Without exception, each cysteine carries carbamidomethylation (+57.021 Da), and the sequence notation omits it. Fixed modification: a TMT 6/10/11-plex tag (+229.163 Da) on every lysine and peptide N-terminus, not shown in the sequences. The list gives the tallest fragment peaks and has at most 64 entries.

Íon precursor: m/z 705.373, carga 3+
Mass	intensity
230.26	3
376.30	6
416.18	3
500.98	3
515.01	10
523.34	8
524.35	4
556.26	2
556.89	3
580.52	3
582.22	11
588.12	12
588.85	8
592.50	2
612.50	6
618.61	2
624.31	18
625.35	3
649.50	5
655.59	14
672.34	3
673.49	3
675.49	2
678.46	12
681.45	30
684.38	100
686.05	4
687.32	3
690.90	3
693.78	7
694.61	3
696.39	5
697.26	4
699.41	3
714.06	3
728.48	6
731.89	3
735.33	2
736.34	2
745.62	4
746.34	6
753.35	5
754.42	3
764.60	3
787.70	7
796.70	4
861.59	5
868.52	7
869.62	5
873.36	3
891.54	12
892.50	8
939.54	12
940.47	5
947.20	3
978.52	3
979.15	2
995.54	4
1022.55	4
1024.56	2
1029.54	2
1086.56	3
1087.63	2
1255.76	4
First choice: TNLGIYHM[Oxidation]ADETFK
Conf.: 99%
Next best: nothing close
Calculated mass: 2113.0920 Da | Intensity explained: 34% | Source protein: Trafficking protein particle complex subunit 8 (PAPYR_5739, A0ABQ8UJE2) | Position in protein: 244-257 | Protein's organism: Paratrimastix pyriformis | Precursor neutral mass: 2113.097 Da
Explained peaks: 681.45 is b10²⁺, 624.31 is y3 or b9²⁺, 891.54 is b6, 588.12 is b8²⁺, 939.54 is y6, 515.01 is b7²⁺, 523.34 is y2, 693.78 is y9²⁺, 868.52 is y5, 612.50 is y8²⁺, 376.30 is y1, 728.48 is b5, 940.47 is y6+i, 869.62 is y5+i, 524.35 is y2+i, 1086.56 is y7, 1087.63 is y7+i

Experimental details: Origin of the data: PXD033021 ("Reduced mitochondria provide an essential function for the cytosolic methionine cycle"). The analysed material came from Paratrimastix pyriformis. Conditions of this sample: material: cells; tmt channels: differential centrifugation subcellular fractions (LOPIT). Peptides were produced with trypsin as the protease. Spectra from Orbitrap Fusion, fragmentation method CID. Low-resolution MS/MS; allow 0.5 m/z on fragment masses.